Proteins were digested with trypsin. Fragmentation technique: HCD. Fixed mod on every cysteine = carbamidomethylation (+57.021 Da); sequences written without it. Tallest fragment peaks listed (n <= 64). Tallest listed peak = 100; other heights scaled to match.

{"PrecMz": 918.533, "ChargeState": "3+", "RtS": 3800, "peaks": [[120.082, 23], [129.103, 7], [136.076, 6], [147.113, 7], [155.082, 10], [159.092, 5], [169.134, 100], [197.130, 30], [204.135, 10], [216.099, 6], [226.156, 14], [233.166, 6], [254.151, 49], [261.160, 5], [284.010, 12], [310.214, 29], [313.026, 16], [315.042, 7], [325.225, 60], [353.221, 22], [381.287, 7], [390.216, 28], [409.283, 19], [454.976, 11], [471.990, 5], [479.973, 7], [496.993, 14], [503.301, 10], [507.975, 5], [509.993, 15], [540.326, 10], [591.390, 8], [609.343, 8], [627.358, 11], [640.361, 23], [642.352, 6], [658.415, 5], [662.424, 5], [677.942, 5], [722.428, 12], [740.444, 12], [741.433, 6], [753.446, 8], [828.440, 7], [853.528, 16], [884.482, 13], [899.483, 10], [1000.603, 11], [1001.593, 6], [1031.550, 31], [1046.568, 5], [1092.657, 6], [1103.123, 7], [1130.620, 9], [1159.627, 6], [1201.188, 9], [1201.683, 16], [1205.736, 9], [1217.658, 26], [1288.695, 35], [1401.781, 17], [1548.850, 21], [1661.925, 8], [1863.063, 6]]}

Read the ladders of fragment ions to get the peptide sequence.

The precursor at m/z 918.533 with charge 3+ has a neutral mass of 2752.577 Da.

Stepping through the y ions from the C-terminus, beginning from water plus a proton (19.018):
y1 147.113: +128.095 = K
y2 204.135: +57.022 = G
y3 390.216: +186.081 = W
y4 503.301: +113.085 = L/I
y5 640.361: +137.060 = H
y6 753.446: +113.085 = L/I
y7 884.482: +131.036 = M
y8 1031.550: +147.068 = F
y9 1130.620: +99.070 = V
y10 1217.658: +87.038 = S
y11 1288.695: +71.037 = A
y12 1401.781: +113.086 = L/I
y13 1548.850: +147.069 = F
y14 1661.925: +113.075 = L/I
The gap from the last y ion to the whole peptide (MH+) is 1091.66, which corresponds to a gap, left open

Here is the b series, read from the N-terminus and starting from a proton (1.007):
b? 254.151: +253.144 = a gap (could be P + R, in either order)
b? 353.221: +99.070 = V
b? 662.424: +309.203 = a gap, left open
b? 1092.657: +430.233 = a gap, left open
b? 1205.736: +113.079 = L/I

So far the sequence reads <253.144>V<309.203><430.233>LFLASVFMLHLWGK, with masses in place of the unread parts. I and L are not distinguished.

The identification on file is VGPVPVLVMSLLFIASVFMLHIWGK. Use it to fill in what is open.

VGP accounts for the 253.144 gap (calc. 253.143).
PVL accounts for the 309.203 gap (calc. 309.205).
VMSL accounts for the 430.233 gap (calc. 430.225).
Total: 2752.558 Da calculated, 2752.577 Da from the precursor.

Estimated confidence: almost certain
Peak assignments: y1 147.113 | y2 204.135 | y3 390.216 | y4 503.301 | y5 640.361 | y6 753.446 | y7 884.482 | y8 1031.550 | y9 1130.620 | y10 1217.658 | y11 1288.695 | y12 1401.781 | y13 1548.850 | y14 1661.925 | y19^2+ 1103.123 | y21^2+ 1201.188 | b3 254.151 | b4 353.221 | b7 662.424 | b11 1092.657 | b12 1205.736 | a2 129.103 | a3 226.156 | a4 325.225 | GP internal 155.082 | PV-CO internal 169.134 | PV internal 197.130 | LF-CO internal 233.166 | LF internal 261.160 | PVL internal 310.214 | VPVL internal 409.283 | PVLVM internal 540.326 | PVLVMS internal 627.358 | imm. F 120.082 | imm. W 159.092 | y21^2+ M+1 1201.683